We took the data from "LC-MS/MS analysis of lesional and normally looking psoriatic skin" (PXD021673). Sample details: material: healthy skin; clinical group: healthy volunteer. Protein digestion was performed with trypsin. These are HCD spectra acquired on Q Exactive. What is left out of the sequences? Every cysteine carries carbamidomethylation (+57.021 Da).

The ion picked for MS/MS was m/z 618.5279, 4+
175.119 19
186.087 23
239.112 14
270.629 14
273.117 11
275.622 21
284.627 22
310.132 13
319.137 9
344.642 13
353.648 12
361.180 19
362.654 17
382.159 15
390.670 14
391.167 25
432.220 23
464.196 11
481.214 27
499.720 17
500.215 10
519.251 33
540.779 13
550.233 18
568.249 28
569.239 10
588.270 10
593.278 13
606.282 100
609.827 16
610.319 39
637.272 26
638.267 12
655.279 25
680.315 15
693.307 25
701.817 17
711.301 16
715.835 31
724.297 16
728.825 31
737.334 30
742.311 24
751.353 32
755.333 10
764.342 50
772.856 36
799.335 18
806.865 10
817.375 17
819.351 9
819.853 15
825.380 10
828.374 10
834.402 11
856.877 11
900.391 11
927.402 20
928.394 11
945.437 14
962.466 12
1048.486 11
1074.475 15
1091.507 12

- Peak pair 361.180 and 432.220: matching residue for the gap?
  Gap of 71.040 observed, consistent with residue mass 71.037 for alanine (A).

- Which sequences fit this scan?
    HTQNSSSGQAASSHEQAR[Deamidated]SSAGER (highly likely, 90%)

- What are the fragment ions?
  175.119 (y1 +R); 361.180 (y3 +GE); 432.220 (y4 +A); 519.251 (y5 +S); 606.282 (y6 +S); 834.402 (y8 +AR[Deamidated]); 962.466 (y9 +Q); 1091.507 (y10 +E); 701.817 (y13++ +SSH); 737.334 (y14++ +A); 772.856 (y15++ +A); 239.112 (b2 +HT); 481.214 (b4 +QN); 568.249 (b5 +S); 284.627 (b5++); 655.279 (b6 +S); 742.311 (b7 +S); 799.335 (b8 +G); 927.402 (b9 +Q); 464.196 (b9++); 499.720 (b10++ +A); 819.351 (b16++); 588.270 (y6-H2O); 817.375 (y8-NH3); 945.437 (y9-NH3); 1074.475 (y10-NH3); 693.307 (y13-NH3++); 728.825 (y14-NH3++); 764.342 (y15-NH3++); 828.374 (y16-NH3++); 856.877 (y17-NH3++); 900.391 (y18-NH3++); 550.233 (b5-H2O); 275.622 (b5-H2O++); 637.272 (b6-H2O); 319.137 (b6-H2O++); 724.297 (b7-H2O); 362.654 (b7-H2O++); 391.167 (b8-H2O++); 186.087 (int GQ); 273.117 (int SGQ); 819.853 (b16++ isotope)

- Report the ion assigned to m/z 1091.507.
  The peak at m/z 1091.507 is y10: the last 10 residues (EQARSSAGER), charge 1+.

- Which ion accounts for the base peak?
  The identity of the m/z 606.282 peak is y6: the last 6 residues (SSAGER), charge 1+.